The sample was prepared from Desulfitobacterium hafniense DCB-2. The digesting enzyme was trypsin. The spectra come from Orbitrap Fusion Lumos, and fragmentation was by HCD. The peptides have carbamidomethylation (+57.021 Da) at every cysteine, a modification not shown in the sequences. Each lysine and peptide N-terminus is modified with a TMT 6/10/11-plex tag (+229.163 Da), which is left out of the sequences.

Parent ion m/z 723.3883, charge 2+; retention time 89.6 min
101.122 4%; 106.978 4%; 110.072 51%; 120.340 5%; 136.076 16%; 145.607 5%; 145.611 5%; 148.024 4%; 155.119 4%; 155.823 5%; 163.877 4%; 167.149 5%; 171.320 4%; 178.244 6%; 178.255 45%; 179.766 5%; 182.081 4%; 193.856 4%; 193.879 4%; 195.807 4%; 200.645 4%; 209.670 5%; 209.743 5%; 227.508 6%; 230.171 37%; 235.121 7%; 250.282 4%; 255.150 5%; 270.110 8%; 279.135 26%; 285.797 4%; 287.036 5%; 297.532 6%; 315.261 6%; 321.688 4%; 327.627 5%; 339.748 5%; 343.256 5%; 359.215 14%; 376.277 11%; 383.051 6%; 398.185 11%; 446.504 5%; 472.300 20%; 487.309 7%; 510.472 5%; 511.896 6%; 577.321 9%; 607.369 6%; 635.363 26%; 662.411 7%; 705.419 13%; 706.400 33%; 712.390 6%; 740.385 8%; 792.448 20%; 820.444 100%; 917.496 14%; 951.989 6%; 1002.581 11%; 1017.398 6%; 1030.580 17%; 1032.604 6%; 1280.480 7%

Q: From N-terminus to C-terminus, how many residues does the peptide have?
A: 10 residues.

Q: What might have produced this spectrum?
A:
  ELYANPLHPY | firm, 99%

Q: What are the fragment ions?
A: 820.444 is b_5, 110.072 is imm H, 230.171 is cleaved tag, 706.400 is b_4, 279.135 is y_2, 635.363 is b_3, 792.448 is a_5, 472.300 is b_2, 1030.580 is b_7, 136.076 is imm Y, 359.215 is b_1, 917.496 is b_6, 1002.581 is a_7, 398.185 is y_3-H2O, 235.121 is int HP, 607.369 is a_3, 182.081 is y_1

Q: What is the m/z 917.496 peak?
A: The peak at m/z 917.496 is b_6: the first 6 residues (ELYANP), charge 1+.